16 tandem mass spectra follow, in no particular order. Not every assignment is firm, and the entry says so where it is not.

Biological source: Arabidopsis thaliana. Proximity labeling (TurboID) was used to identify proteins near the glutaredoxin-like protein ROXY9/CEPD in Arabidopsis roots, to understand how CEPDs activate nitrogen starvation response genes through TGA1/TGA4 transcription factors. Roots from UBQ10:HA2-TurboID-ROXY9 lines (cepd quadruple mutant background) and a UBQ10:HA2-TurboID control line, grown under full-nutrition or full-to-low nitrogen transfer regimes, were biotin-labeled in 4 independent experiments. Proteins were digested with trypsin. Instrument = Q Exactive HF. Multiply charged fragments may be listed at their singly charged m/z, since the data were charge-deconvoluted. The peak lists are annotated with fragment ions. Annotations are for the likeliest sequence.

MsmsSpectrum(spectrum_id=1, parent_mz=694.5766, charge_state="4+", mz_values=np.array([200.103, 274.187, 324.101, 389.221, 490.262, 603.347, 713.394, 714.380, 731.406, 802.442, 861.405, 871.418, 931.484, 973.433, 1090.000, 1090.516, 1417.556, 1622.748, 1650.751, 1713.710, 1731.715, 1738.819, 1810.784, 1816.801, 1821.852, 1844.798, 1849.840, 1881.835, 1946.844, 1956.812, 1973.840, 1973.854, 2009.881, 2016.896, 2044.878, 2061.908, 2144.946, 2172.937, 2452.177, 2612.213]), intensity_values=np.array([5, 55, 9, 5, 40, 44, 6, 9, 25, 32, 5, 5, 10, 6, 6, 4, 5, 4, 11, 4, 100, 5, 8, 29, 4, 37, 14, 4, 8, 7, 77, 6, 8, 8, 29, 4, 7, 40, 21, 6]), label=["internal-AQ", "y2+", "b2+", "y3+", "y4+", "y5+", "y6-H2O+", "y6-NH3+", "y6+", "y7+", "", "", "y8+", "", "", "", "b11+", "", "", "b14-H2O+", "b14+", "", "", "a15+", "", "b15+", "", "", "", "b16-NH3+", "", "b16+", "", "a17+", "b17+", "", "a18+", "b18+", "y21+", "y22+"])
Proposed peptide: YC[Carbamidomethyl]GQLQMIQEQISNLEAQITDVR with a potassium ion in place of a proton (+37.956 Da); the site is not settled
Reliability: probable, 90%
Taxon: Homo sapiens
Measured neutral mass: 2774.277 Da

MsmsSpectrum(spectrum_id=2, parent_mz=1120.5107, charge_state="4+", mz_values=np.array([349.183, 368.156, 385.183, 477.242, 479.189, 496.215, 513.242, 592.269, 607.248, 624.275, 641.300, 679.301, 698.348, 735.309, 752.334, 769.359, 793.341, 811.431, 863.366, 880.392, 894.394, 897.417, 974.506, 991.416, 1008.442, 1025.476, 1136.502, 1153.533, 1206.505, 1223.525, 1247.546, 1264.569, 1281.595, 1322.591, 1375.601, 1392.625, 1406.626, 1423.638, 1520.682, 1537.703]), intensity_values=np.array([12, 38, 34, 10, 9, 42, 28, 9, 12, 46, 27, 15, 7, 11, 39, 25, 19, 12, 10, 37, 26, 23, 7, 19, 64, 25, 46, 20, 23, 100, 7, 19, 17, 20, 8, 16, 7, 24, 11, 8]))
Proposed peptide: no reliable match
Measured neutral mass: 4478.014 Da

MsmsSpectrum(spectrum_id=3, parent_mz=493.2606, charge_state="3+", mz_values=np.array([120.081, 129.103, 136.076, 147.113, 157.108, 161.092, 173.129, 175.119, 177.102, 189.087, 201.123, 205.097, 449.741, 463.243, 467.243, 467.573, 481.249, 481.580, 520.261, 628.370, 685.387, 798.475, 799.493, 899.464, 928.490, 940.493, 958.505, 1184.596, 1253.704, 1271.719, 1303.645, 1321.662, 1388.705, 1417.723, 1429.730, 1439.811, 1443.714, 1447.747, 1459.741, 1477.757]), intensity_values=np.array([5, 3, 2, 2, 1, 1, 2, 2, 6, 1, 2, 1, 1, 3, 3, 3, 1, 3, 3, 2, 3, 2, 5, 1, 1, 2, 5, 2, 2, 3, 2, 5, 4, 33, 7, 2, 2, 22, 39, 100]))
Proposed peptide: unidentified
Measured neutral mass: 1476.760 Da

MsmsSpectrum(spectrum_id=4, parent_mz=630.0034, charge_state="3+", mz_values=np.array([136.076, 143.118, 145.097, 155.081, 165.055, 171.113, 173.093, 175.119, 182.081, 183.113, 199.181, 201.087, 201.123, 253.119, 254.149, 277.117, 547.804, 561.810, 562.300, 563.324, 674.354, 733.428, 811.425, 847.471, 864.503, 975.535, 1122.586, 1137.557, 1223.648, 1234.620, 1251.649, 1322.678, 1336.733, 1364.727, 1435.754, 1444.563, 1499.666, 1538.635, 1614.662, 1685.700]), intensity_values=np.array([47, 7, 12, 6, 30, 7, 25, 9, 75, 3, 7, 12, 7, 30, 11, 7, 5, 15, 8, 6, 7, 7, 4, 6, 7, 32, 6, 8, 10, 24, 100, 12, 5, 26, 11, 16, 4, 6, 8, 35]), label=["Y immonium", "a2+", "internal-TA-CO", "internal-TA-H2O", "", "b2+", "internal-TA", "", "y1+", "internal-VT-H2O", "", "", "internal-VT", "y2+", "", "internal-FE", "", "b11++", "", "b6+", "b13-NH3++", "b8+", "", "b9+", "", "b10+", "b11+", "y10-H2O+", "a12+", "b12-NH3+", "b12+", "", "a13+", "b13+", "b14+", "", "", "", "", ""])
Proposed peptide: LGAAHLGLNQFELAVTAY
Reliability: confident, 99%
Matched intensity: 74%
Measured neutral mass: 1886.988 Da
Peptide ends: one end was not made by the enzyme
Order taken from the database: L1-G2, A3-L6, G7-L8, V15-T16

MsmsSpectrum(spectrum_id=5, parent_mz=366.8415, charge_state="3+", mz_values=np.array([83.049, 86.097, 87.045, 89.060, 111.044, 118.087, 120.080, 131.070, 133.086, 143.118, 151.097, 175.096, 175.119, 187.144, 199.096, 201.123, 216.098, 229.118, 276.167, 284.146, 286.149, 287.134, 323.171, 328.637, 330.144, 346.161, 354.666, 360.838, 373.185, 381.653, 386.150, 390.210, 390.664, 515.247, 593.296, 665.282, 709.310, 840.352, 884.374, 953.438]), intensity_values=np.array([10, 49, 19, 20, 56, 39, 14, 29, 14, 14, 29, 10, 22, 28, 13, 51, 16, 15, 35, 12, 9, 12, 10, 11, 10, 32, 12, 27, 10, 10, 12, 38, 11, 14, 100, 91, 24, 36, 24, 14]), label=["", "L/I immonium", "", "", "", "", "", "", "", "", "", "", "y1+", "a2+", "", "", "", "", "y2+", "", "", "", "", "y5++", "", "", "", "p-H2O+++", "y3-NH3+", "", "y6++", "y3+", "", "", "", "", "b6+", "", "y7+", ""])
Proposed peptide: TLLDIDNTR plus a calcium ion in place of two protons (+37.947 Da), site not determined
Reliability: probable, 90%
Taxon: Homo sapiens
Measured neutral mass: 1097.503 Da

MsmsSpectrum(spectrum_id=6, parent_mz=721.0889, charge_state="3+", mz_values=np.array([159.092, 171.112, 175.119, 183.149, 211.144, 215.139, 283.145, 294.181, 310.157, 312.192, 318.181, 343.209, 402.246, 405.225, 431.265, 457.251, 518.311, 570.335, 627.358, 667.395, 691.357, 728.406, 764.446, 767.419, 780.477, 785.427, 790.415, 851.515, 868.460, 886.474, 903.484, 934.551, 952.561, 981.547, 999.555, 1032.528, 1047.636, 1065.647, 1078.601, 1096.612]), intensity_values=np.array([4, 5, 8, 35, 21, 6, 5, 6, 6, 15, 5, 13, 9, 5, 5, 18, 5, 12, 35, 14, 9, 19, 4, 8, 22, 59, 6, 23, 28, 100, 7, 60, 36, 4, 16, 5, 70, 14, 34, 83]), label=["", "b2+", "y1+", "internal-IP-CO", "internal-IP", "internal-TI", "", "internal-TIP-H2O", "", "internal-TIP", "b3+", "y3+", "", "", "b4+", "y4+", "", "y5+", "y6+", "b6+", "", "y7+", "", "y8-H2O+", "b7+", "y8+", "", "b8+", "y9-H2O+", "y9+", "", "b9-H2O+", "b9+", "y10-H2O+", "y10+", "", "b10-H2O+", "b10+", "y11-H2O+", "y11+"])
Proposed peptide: AVFIVHLATIPITGTGINPAR
Reliability: possible, 50%
Alternative assignments: AVFLVHLATIPITGTGINPAR (possible, 50%)
Measured neutral mass: 2160.245 Da

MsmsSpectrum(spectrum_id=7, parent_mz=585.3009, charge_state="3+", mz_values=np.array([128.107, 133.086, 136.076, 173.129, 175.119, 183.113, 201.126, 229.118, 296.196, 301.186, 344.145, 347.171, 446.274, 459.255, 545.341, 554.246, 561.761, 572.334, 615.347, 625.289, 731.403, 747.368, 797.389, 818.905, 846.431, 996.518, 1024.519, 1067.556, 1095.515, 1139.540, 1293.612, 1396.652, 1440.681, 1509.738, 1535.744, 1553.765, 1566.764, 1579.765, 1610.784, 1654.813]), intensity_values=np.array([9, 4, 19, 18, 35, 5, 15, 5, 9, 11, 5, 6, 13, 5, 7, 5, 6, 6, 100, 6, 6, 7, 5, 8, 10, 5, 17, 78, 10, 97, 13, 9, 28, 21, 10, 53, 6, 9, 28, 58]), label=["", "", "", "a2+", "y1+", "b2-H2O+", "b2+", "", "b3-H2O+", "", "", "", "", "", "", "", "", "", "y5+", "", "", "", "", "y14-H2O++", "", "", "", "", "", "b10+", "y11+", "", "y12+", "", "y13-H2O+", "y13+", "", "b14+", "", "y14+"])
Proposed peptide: VTLFLNLANDPTIER plus a potassium ion in place of a proton (+37.956 Da), site not determined
Reliability: possible, 40%
Measured neutral mass: 1752.881 Da

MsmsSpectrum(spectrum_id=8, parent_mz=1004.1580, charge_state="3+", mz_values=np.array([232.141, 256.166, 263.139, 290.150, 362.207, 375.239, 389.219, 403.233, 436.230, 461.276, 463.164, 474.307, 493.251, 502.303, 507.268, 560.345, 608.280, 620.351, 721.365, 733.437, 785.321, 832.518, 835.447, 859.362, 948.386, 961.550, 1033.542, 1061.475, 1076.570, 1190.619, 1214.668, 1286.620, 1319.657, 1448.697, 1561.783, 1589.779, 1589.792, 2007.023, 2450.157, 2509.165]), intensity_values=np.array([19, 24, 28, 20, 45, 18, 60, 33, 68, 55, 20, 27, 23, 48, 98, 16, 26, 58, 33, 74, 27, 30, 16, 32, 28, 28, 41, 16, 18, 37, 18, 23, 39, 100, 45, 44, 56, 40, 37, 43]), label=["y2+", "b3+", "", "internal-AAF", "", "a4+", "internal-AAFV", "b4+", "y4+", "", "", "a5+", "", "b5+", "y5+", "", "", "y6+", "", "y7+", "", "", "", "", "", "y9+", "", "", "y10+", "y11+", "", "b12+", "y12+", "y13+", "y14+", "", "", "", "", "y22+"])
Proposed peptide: IAAFVPNDGC[Propionamide]LNYIEENDEVLIAGFGR
Reliability: likely, 65%
Measured neutral mass: 3009.452 Da

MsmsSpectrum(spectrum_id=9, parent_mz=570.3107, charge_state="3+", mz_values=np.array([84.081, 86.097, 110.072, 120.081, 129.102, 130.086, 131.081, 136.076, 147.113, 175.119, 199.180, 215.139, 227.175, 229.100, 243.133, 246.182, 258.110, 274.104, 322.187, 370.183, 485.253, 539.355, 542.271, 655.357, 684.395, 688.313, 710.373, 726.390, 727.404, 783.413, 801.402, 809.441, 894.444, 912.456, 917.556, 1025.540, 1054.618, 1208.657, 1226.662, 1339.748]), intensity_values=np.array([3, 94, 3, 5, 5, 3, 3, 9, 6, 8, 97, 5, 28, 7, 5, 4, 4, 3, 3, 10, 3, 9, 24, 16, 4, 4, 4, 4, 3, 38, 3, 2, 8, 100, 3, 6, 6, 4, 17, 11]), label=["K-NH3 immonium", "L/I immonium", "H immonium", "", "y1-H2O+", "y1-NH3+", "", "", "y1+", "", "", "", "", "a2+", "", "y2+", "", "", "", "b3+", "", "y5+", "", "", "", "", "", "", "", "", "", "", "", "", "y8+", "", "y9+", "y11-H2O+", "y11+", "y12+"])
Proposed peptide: C[Pyro-carbamidomethyl]ILIGDHHQLPPVVK
Reliability: likely, 70%
Measured neutral mass: 1707.910 Da

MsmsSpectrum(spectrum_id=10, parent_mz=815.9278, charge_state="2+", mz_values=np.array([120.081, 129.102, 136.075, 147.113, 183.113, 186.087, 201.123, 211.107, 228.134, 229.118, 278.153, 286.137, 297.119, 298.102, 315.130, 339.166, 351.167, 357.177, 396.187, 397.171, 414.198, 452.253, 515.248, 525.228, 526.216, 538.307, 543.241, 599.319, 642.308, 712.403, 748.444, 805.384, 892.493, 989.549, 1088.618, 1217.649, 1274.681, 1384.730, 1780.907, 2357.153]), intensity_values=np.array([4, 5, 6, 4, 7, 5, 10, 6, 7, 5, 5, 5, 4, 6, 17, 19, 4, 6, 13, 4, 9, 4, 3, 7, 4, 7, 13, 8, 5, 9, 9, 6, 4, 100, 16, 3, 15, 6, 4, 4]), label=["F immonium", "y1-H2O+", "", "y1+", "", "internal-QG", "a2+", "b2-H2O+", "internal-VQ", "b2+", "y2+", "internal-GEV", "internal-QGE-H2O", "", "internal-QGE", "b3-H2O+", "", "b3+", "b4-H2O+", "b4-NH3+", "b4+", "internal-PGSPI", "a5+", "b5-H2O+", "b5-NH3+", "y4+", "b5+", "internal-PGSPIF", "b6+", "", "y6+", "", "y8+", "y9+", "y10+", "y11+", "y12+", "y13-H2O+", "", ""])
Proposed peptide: Q[Deamidated]VQGEVPGSPIFIMK
Reliability: probable, 95%
Matched intensity: 88%
Measured neutral mass: 1629.841 Da
Order taken from the database: Q1-V2, G8-S9, P10-I11, F12-I13

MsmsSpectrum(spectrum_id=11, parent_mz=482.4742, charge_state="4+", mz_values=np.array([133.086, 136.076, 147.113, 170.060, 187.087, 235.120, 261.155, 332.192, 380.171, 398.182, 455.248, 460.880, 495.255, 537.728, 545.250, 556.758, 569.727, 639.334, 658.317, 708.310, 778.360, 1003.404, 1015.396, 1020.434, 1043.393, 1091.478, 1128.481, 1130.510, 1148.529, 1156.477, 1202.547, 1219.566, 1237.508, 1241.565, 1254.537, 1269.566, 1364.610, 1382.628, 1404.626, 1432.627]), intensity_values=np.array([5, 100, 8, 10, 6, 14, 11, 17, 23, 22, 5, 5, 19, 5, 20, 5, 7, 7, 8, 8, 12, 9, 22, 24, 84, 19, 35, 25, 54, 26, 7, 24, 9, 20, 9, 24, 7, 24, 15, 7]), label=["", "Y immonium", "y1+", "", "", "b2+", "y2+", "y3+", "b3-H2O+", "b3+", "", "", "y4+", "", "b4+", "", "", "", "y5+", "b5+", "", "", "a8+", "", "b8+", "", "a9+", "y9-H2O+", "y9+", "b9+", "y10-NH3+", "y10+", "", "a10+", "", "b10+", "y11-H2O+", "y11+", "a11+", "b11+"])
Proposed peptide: HPYFYAPELLYYANK and a calcium ion in place of two protons (+37.947 Da), position not fixed by the fragments
Reliability: probable, 90%
Taxon: Bos taurus
Measured neutral mass: 1925.868 Da

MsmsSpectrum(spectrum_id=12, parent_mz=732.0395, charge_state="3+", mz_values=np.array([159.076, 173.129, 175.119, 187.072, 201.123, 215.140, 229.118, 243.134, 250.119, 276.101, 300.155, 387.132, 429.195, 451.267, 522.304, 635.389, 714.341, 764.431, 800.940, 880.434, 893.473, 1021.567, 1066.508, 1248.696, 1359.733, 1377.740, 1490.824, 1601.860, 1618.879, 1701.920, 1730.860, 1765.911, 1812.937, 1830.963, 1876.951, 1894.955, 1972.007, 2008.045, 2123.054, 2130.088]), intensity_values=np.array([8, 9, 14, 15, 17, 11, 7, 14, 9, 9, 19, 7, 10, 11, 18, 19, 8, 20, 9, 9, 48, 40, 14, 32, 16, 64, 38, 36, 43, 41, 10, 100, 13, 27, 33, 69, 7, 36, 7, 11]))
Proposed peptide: no reliable match
Measured neutral mass: 2193.097 Da

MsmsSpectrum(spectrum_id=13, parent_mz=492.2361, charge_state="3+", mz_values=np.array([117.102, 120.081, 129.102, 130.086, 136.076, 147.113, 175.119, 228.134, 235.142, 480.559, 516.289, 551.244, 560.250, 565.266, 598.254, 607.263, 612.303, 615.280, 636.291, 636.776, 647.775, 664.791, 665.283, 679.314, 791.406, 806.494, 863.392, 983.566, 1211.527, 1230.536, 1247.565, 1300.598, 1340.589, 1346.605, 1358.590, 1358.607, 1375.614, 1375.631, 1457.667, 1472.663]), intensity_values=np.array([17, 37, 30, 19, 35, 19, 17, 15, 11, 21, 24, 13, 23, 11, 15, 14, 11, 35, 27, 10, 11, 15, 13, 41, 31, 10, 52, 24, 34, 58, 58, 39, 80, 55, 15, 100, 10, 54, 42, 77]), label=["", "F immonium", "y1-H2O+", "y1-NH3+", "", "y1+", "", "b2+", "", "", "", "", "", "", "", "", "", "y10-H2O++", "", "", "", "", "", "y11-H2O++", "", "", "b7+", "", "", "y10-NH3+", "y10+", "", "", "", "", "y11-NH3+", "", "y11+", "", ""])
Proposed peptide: VQQLLQDFFNGK with a calcium ion in place of two protons (+37.947 Da) (unlocalised)
Reliability: unlikely, 30%
Measured neutral mass: 1473.686 Da

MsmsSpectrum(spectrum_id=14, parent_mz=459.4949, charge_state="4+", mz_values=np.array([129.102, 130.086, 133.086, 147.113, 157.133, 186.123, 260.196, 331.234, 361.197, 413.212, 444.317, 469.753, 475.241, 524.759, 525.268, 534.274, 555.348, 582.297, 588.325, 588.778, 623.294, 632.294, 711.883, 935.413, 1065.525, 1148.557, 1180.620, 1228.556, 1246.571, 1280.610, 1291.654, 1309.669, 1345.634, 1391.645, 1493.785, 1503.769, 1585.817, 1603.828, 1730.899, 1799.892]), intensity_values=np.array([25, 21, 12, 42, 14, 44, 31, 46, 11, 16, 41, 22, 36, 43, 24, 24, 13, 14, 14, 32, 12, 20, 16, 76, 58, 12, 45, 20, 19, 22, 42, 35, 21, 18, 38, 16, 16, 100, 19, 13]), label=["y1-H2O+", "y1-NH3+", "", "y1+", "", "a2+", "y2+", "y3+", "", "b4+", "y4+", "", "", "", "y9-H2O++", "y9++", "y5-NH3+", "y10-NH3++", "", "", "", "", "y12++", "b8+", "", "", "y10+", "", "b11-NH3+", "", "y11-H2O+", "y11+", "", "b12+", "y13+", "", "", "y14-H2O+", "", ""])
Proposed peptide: NVQALEIELQSQLALK with a calcium ion in place of two protons (+37.947 Da); the site is not settled
Reliability: probable, 90%
Taxon: Homo sapiens
Measured neutral mass: 1833.950 Da

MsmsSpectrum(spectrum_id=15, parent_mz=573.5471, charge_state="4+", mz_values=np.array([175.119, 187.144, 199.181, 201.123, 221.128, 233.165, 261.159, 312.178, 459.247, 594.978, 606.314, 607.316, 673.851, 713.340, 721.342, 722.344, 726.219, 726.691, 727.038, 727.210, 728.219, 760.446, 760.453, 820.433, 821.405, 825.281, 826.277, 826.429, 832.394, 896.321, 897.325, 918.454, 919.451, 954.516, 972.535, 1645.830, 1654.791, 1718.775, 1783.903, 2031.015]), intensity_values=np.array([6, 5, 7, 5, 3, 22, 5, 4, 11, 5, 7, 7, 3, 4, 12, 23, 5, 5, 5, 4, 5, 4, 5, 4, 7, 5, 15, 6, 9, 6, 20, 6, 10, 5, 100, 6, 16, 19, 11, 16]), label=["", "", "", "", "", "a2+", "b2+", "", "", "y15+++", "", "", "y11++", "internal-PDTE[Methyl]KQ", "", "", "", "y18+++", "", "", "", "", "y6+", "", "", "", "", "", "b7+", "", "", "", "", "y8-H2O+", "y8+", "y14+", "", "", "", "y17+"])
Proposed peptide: LFTFHADIC[Carbamidomethyl]TLPDTE[Methyl]KQIK
Reliability: unlikely, 25%
Alternative assignments: LFTFHADIC[Carbamidomethyl]TLPDTEK[Methyl]QIK (unlikely, 10%)
Measured neutral mass: 2290.159 Da

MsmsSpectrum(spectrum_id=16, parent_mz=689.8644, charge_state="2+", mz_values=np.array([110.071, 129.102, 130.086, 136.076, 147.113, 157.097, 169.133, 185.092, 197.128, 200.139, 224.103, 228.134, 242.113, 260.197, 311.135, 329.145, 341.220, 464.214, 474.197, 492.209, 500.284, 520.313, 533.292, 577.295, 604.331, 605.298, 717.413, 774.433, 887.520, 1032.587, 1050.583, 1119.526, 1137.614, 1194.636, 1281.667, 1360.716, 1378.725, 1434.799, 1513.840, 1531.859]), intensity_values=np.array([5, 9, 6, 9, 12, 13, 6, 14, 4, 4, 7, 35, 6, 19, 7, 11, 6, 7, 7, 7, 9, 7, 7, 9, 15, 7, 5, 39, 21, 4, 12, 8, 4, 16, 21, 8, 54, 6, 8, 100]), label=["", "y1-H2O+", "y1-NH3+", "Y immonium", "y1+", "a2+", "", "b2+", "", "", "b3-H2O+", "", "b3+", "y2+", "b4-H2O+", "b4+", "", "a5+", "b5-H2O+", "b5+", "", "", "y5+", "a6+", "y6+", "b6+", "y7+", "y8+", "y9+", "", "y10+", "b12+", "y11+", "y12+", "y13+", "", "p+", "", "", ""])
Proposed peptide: PSGSYLGIAASDIK
Reliability: confident, 99%
Matched intensity: 64%
Measured neutral mass: 1377.714 Da
Peptide ends: one end was not made by the enzyme
Order taken from the database: A10-D12